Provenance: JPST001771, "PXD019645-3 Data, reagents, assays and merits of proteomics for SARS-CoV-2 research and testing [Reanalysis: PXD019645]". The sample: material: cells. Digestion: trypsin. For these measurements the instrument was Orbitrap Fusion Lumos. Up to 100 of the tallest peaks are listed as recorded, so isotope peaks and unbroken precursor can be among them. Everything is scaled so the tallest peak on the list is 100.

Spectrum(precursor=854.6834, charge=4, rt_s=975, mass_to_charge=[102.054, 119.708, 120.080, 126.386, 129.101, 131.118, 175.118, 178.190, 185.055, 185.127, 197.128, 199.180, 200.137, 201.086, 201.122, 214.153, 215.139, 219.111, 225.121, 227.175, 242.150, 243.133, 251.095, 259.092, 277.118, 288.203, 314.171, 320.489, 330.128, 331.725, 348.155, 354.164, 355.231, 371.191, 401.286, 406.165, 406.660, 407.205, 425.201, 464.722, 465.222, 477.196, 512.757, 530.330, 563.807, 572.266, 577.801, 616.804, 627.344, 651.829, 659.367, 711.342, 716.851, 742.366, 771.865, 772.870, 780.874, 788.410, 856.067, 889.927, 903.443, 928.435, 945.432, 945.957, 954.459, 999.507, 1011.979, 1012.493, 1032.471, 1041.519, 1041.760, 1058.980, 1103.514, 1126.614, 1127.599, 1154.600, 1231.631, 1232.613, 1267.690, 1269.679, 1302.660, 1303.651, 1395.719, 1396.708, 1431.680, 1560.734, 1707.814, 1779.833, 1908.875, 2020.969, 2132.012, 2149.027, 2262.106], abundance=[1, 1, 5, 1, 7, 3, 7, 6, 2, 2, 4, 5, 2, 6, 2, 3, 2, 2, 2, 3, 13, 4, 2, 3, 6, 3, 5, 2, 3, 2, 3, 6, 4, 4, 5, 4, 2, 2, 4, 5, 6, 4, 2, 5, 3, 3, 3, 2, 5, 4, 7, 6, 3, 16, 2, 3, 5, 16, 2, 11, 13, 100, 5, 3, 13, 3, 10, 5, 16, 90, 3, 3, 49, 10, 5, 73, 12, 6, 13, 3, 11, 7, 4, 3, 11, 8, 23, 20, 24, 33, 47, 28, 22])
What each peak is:
175.12 → y1 +R
288.20 → y2 +L
401.29 → y3 +L
530.33 → y4 +E
659.37 → y5 +E
788.41 → y6 +E
903.44 → y7 +D
1032.47 → y8 +E
1103.51 → y9 +A
1231.63 → y10 +K
1302.66 → y11 +A
651.83 → y11++
1431.68 → y12 +E
1560.73 → y13 +E
780.87 → y13++
1707.81 → y14 +F
889.93 → y15++ +A
954.46 → y16++ +E
2020.97 → y17 +L
2149.03 → y18 +Q
2262.11 → y19 +I
627.34 → b5
314.17 → b5++
742.37 → b6 +D
407.21 → b7++ +A
928.44 → b8 +D
464.72 → b8++
1041.52 → b9 +L
1154.60 → b10 +L
577.80 → b10++
1267.69 → b11 +I
1395.72 → b12 +Q
771.87 → y13-H2O++
945.43 → y16-H2O++
2132.01 → y18-NH3
512.76 → b9-NH3++
1126.61 → a10
199.18 → LL-CO internal
200.14 → AK internal
201.09 → EA internal
214.15 → IQ-CO internal
215.14 → LE-CO internal
219.11 → AF internal
225.12 → LE-H2O internal
227.18 → LL internal
242.15 → IQ internal
243.13 → LE internal
259.09 → EE internal
277.12 → FE internal
330.13 → EEA internal
348.16 → EAF internal
355.23 → LIQ internal
371.19 → QLE internal
477.20 → EAFE internal
102.05 → imm. E
120.08 → imm. F
465.22 → b8++ iso1
Hits:
  LRDLEDADLLIQLEAFEEAKAEDEEELLR | 0.99
PTMs: none; Elemental formula: C148H239N37O55; Bonds covered: 24 of 28; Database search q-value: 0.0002; Observed mass: 3414.704 Da